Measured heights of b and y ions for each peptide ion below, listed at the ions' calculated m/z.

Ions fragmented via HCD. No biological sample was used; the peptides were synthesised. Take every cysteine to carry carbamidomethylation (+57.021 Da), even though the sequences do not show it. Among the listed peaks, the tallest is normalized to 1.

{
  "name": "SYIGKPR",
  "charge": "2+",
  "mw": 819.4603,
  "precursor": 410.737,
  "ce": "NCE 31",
  "moz": [175.119,229.148,251.103,272.172,285.690,364.187,367.221,400.267,457.288,570.372,733.436],
  "abundance": [0.04,0.02,0.29,0.12,0.19,0.01,0.04,0.06,1.00,0.83,0.02],
  "ann": ["y(1)","y(4)²⁺","b(2)","y(2)","y(5)²⁺","b(3)","y(6)²⁺","y(3)","y(4)","y(5)","y(6)"]
}

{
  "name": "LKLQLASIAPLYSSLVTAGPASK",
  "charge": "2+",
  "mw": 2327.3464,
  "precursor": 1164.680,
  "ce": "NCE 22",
  "moz": [459.256,596.413,631.341,667.450,754.482,867.566,938.603,987.549,1017.557,1180.621,1390.758,1461.795,1661.911,1732.948],
  "abundance": [0.17,0.16,0.12,0.21,0.14,0.70,0.82,0.07,0.07,0.09,1.00,0.77,0.14,0.11],
  "ann": ["y(5)","b(5)","y(7)","b(6)","b(7)","b(8)","b(9)","y(20)²⁺","y(11)","y(12)","y(14)","y(15)","y(17)","y(18)"]
}

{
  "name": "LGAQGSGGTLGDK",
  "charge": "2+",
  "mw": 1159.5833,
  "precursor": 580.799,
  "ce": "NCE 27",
  "moz": [147.113,171.113,242.150,319.161,370.208,460.228,495.746,524.257,571.283,590.314,647.336,734.368,791.389,919.448,990.485,1047.506],
  "abundance": [0.11,0.30,0.19,0.16,0.22,0.18,0.15,0.11,0.10,0.06,0.20,0.27,1.00,0.15,0.08,0.20],
  "ann": ["y(1)","b(2)","b(3)","y(3)","b(4)","y(10)²⁺","y(11)²⁺","y(12)²⁺","b(7)","y(6)","y(7)","y(8)","y(9)","y(10)","y(11)","y(12)"]
}

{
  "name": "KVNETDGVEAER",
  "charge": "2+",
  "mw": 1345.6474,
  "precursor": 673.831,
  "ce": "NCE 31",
  "moz": [175.119,228.171,375.199,471.256,504.241,660.331,687.331,775.358,843.421,876.406,972.463,1005.448,1043.500,1119.491,1172.543,1218.560],
  "abundance": [0.22,0.15,0.15,0.05,0.08,0.45,0.19,0.26,0.07,0.48,0.07,0.19,0.05,1.00,0.06,0.43],
  "ann": ["y(1)","b(2)","y(3)","b(4)","y(4)","y(6)","b(6)","y(7)","b(8)","y(8)","b(9)","y(9)","b(10)","y(10)","b(11)","y(11)"]
}

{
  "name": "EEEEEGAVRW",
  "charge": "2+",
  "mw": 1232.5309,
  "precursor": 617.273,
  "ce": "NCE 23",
  "moz": [205.097,259.092,294.666,359.188,361.198,388.135,423.709,460.267,488.230,515.228,517.178,531.304,552.751,588.325,646.220,703.242,717.368,774.279,846.410,873.347,975.453,1029.448,1104.496],
  "abundance": [0.17,0.46,0.01,0.01,0.53,0.16,0.03,0.34,0.08,0.06,0.07,0.16,0.02,1.00,0.07,0.01,0.51,0.04,0.27,0.04,0.28,0.06,0.01],
  "ann": ["y(1)","b(2)","y(5)²⁺","y(6)²⁺","y(2)","b(3)","y(7)²⁺","y(3)","y(8)²⁺","b(9)²⁺","b(4)","y(4)","y(9)²⁺","y(5)","b(5)","b(6)","y(6)","b(7)","y(7)","b(8)","y(8)","b(9)","y(9)"]
}

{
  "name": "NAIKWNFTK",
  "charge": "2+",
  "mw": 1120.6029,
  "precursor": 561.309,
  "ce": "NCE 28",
  "moz": [147.113,186.087,248.160,299.171,395.229,412.227,437.732,468.769,488.256,504.287,509.272,613.346,695.351,727.389,823.446,874.457,936.530,975.505,1007.567],
  "abundance": [0.20,0.62,0.20,0.38,0.09,0.12,0.01,0.31,0.02,0.23,0.39,0.04,0.75,0.09,1.00,0.10,0.46,0.06,0.04],
  "ann": ["y(1)","b(2)","y(2)","b(3)","y(3)","y(6)²⁺","b(7)²⁺","y(7)²⁺","b(8)²⁺","y(8)²⁺","y(4)","b(5)","y(5)","b(6)","y(6)","b(7)","y(7)","b(8)","y(8)"]
}

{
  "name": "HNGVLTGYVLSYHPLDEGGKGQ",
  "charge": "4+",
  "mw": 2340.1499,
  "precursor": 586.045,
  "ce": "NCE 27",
  "moz": [147.076,204.098,252.109,311.669,332.193,340.180,389.214,408.199,421.711,446.236,450.725,467.565,471.246,500.588,519.254,521.283,527.788,571.304,575.278,600.786,622.331,644.302,679.352,690.305,697.357,700.844,732.367,750.378,831.910,842.416,860.420,900.442,941.484,1287.596],
  "abundance": [0.45,0.04,0.03,0.03,0.02,0.02,0.02,0.12,0.09,0.06,0.04,0.03,0.07,0.01,0.12,0.15,0.02,0.03,0.05,0.12,0.07,0.68,0.49,0.03,0.05,1.00,0.04,0.35,0.05,0.47,0.09,0.28,0.18,0.01],
  "ann": ["y(1)","y(2)","b(2)","b(6)²⁺","y(3)","b(7)²⁺","y(4)","b(4)","b(8)²⁺","y(5)","y(9)²⁺","y(13)³⁺","b(9)²⁺","y(14)³⁺","y(10)²⁺","b(5)","b(10)²⁺","b(11)²⁺","y(6)","y(11)²⁺","b(6)","y(12)²⁺","b(7)","y(7)","y(20)³⁺","y(13)²⁺","b(21)³⁺","y(14)²⁺","y(15)²⁺","b(8)","y(16)²⁺","y(9)","b(9)","y(12)"]
}

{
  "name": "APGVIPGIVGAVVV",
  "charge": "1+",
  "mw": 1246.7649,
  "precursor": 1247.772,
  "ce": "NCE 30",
  "moz": [226.119,325.187,438.271,535.324,592.345,705.429,804.498,810.508,861.519,923.592,932.556,1031.625,1130.693],
  "abundance": [0.06,0.53,0.81,0.06,0.21,0.39,0.32,1.00,0.12,0.08,0.25,0.29,0.09],
  "ann": ["b(3)","b(4)","b(5)","b(6)","b(7)","b(8)","b(9)","y(9)","b(10)","y(10)","b(11)","b(12)","b(13)"]
}

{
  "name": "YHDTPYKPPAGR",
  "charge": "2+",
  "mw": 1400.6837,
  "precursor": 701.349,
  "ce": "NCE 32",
  "moz": [175.119,301.130,416.156,497.283,517.204,619.817,625.378,885.494,986.542,1101.569],
  "abundance": [0.23,1.00,0.50,0.91,0.40,0.26,0.25,1.00,0.30,0.70],
  "ann": ["y(1)","b(2)","b(3)","y(5)","b(4)","y(11)²⁺","y(6)","y(8)","y(9)","y(10)"]
}